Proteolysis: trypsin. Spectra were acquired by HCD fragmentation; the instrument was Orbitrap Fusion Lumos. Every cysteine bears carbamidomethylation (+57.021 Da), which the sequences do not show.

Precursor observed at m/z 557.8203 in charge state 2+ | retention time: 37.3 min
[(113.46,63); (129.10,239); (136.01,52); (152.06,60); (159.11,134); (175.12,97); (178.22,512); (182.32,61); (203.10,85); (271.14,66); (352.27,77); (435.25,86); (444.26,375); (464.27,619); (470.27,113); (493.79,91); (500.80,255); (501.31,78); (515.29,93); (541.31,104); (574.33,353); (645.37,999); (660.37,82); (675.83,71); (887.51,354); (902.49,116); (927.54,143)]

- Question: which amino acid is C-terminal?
  R = arginine.

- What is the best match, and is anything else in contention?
  * AGVK[+114.0429]ATLNAR: 99%

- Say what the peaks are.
  y6 at 645.37; y7²⁺ at 444.26; y7 at 887.51; y5 at 574.33; b4 at 470.27; b5 at 541.31; y1 at 175.12; y8²⁺ at 493.79; b8²⁺ at 435.25